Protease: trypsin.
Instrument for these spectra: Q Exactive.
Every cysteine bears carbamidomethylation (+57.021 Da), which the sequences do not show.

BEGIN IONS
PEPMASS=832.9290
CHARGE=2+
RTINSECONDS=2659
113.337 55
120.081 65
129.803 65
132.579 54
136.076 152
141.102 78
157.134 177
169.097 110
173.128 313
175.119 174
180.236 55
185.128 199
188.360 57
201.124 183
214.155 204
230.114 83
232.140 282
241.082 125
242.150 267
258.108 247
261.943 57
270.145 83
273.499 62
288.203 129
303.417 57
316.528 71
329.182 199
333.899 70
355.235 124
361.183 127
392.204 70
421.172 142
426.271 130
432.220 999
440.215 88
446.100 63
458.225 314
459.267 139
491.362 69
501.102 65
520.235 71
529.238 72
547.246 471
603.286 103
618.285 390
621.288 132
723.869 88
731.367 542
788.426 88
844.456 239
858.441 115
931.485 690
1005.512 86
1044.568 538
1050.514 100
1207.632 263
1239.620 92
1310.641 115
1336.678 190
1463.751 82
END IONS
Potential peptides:
  SLQEYLSILAN[Deamidated]AEGR, probability 99%
Modified residues: deamidation on N11 | Calculated mass: 1663.8417 Da | Share of listed intensity explained: 74% | Cleavages seen: 13 of 14 | Stretches of unproven order: S1-L2
Ion assignments:
  175.119 y1
  232.140 y2
  361.183 y3
  432.220 y4
  547.246 y5
  618.285 y6
  731.367 y7
  844.456 y8
  931.485 y9
  1044.568 y10
  1207.632 y11
  1336.678 y12
  201.124 b2
  329.182 b3
  458.225 b4
  621.288 b5
  529.238 y5-H2O
  723.869 y13-H2O^2
  440.215 b4-H2O
  173.128 a2
  157.134 int LA-CO
  185.128 int LA
  214.155 int LQ-CO
  230.114 int QE-CO
  242.150 int LQ
  258.108 int QE
  421.172 int QEY
  136.076 Y immonium